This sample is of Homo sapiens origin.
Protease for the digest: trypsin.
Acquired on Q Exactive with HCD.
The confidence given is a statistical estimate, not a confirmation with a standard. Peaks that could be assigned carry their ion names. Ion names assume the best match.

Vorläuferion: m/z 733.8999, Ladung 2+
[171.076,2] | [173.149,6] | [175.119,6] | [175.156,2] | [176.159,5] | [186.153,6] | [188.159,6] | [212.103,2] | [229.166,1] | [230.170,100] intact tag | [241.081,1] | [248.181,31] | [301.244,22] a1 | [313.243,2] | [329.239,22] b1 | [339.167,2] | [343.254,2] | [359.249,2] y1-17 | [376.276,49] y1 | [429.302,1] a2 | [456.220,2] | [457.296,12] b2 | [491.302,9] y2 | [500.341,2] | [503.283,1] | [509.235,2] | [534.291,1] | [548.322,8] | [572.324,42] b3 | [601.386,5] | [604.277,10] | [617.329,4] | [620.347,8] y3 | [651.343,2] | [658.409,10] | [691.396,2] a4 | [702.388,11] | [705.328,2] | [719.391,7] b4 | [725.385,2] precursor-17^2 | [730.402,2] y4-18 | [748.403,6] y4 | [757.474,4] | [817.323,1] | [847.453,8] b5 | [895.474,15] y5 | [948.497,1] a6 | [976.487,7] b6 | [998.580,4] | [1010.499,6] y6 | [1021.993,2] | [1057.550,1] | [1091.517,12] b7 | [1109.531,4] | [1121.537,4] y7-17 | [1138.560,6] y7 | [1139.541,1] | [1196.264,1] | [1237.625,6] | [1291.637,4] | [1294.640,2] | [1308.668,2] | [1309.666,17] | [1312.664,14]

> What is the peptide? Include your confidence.
1. [+229.1629]-VQDFQEDK[+229.1629] (99%)

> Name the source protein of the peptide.
Phytanoyl-CoA dioxygenase, peroxisomal (PHYH, O14832), residues 121 to 128.

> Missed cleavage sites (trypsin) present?
Missed cleavages: none.